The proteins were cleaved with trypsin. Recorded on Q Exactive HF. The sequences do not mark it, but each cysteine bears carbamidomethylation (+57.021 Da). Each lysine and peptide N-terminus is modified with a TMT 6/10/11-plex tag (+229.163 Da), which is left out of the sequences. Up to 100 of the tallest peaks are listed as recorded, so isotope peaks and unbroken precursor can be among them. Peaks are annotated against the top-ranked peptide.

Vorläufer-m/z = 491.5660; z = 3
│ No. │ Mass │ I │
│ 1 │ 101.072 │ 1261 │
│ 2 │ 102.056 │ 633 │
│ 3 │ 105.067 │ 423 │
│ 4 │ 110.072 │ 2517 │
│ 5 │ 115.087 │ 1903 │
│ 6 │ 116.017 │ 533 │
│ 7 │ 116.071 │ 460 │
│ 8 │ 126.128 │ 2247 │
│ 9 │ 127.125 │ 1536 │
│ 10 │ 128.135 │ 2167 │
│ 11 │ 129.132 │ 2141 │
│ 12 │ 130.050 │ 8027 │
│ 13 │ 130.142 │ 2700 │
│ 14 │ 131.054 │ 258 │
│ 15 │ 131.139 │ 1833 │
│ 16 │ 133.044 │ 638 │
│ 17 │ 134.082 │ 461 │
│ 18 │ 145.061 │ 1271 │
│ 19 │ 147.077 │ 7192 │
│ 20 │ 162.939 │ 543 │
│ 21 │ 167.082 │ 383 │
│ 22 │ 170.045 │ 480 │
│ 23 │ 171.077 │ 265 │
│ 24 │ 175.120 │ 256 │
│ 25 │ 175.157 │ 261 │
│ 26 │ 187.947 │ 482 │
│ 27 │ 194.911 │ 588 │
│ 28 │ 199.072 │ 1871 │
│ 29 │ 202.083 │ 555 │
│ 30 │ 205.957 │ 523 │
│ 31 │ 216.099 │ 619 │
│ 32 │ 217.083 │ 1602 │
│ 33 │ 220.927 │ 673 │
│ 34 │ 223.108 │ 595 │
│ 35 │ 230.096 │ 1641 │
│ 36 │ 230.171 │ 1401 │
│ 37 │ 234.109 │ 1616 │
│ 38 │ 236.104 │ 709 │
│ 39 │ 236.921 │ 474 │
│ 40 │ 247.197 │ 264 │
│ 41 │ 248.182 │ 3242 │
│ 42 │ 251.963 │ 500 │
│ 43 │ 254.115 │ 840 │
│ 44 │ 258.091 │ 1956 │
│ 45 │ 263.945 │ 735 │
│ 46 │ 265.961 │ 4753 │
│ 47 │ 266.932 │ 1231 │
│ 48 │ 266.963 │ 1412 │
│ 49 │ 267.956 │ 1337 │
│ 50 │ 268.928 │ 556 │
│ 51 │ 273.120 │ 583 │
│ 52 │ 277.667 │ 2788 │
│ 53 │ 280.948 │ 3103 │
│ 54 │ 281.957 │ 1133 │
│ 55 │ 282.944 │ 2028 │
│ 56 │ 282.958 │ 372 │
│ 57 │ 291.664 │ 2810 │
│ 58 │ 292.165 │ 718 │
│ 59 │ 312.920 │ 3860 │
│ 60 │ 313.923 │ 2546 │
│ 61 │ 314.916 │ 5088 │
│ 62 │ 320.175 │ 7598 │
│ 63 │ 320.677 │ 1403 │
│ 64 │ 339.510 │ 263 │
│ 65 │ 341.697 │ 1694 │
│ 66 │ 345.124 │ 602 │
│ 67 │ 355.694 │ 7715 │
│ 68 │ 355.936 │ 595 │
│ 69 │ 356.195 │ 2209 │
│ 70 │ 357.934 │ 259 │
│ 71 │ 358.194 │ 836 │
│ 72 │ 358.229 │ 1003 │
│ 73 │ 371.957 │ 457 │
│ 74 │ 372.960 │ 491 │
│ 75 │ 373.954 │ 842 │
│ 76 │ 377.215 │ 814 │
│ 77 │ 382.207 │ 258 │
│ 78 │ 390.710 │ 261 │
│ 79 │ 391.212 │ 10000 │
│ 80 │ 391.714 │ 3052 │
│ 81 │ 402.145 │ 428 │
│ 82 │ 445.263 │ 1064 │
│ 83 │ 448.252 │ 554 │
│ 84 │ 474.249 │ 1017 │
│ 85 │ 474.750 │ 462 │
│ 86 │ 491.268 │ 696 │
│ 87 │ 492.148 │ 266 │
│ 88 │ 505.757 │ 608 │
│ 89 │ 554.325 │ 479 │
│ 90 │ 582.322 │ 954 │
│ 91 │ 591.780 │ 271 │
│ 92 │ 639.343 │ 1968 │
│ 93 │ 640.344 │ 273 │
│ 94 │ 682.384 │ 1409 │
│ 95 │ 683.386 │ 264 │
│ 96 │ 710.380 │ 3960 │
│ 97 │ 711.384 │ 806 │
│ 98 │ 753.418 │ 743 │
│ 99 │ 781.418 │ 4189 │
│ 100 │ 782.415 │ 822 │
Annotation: y1 (147.077), y2 (234.109), b1 (358.229), b2 (445.263), b3 (582.322), b3^2 (291.664), b4 (639.343), b4^2 (320.175), b5 (710.380), b5^2 (355.694), b6 (781.418), b6^2 (391.212), b10^2 (591.780), y2-H2O (216.099), y2-NH3 (217.083), y3-H2O (273.120), b6-H2O^2 (382.207), a3 (554.325), a5 (682.384), a6 (753.418), internal-SG (145.061), internal-SGG (202.083), internal-PC-CO (230.096), internal-PC (258.091), internal-PCS (345.124), internal-PCSG (402.145), imm(Q) (101.072), imm(H) (110.072), imm(C(cam)) (133.044), whole tag (230.171), reporter ion (126.128), reporter ion (127.125), reporter ion (128.135), reporter ion (129.132), reporter ion (130.142), reporter ion (131.139), b3^2 M+1 (292.165), b4^2 M+1 (320.677), b5^2 M+1 (356.195), b6^2 M+1 (391.714), b4 M+1 (640.344), a5 M+1 (683.386), b5 M+1 (711.384), b6 M+1 (782.415)
Possible identities:
1) QSHGAAPCSGGSQ	0.99
Modified residues: only the fixed ones; Molecular formula: C55[13C]4H94N19[15N]O22S; Calculated monoisotopic mass: 1471.6677 Da; Error: +5.8 ppm; Explained intensity: 58%; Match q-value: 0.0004; Neutral mass: 1471.676 Da; Stretches of unproven order: P7-G10